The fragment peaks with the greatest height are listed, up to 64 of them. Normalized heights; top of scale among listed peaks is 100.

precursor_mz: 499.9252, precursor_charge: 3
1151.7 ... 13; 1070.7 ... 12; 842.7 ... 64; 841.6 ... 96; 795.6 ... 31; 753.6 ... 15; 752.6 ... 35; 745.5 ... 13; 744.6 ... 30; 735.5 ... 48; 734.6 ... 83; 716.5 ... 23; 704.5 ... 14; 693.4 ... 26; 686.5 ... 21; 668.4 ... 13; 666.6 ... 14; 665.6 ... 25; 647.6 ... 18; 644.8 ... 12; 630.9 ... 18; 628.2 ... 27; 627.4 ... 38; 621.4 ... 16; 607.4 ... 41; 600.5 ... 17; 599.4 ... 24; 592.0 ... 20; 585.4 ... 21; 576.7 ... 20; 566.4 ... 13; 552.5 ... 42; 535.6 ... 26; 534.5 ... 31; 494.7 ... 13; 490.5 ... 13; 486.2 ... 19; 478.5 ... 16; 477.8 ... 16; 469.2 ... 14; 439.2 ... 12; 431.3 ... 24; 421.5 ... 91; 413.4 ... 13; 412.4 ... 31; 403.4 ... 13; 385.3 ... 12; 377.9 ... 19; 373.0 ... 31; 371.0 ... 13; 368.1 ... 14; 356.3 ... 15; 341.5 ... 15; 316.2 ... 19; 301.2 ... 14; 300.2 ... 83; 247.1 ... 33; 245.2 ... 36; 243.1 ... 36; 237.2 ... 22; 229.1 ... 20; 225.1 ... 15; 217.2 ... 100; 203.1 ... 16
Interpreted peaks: y2 (243.1) | y3 (356.3) | y4++ (247.1) | y6 (607.4) | y7 (744.6) | y7++ (373.0) | y8 (841.6) | y8++ (421.5) | y9++ (477.8) | y11++ (592.0) | y12++ (627.4) | b2 (245.2) | b3 (316.2) | b7++ (377.9) | a2 (217.2) | y7 iso1 (745.5) | y8 iso1 (842.7)
Matches:
1. IMALDLPHGGHLSH | secure, 99%
Mods: none; Theoretical neutral mass: 1496.7558 Da; Explained intensity: 40%; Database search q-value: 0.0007; Precursor neutral mass: 1496.754 Da; Termini: one end was not made by the enzyme; Order not fixed by the main ion series: I1-M2, L4-D5, S13-H14

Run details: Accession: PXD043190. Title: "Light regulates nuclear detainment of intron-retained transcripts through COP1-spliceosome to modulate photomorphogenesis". Taxonomy: Arabidopsis thaliana. The digesting enzyme was trypsin. Run on Orbitrap Fusion, fragmented with HCD. Fragment m/z values are accurate only to about 0.5.